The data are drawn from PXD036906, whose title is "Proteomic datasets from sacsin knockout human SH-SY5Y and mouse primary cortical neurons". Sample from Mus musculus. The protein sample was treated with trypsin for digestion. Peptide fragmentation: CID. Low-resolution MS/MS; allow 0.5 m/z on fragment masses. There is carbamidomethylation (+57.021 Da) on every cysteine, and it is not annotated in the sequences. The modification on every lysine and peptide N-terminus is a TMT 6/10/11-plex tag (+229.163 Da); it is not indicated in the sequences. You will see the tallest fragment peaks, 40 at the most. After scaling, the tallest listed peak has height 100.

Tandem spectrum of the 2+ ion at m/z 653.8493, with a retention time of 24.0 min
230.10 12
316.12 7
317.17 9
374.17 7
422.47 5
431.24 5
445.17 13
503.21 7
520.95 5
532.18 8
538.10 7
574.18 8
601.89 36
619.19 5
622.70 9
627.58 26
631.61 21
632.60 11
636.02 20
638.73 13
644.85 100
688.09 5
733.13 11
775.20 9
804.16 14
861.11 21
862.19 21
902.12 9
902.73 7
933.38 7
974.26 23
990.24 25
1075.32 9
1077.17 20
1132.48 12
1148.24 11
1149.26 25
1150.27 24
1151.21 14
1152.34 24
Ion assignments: 503.21 (y5+), 574.18 (y6+ +A), 688.09 (y7+ +N), 775.20 (y8+ +S), 862.19 (y9+ +S), 933.38 (y10+ +A), 990.24 (y11+ +G), 317.17 (b1+ +S), 374.17 (b2+ +G), 445.17 (b3+ +A), 532.18 (b4+ +S), 619.19 (b5+ +S), 733.13 (b6+ +N), 804.16 (b7+ +A), 861.11 (b8+ +G), 974.26 (b9+ +L), 1075.32 (b10+ +T), 1132.48 (b11+ +G), 422.47 (y9-H2O++), 644.85 (precursor-H2O++)
Peptide call: SGASSNAGLTGR (very high)
Molecular formula: C49[13C]4H92N17[15N]O20; Mass error: +0.1 ppm; Source protein: Tripartite motif-containing protein 46 (Trim46, Q7TNM2); Residues: 665-676; Species: Mus musculus; Specificity: one end was not made by the enzyme; Order not shown by the fragments: none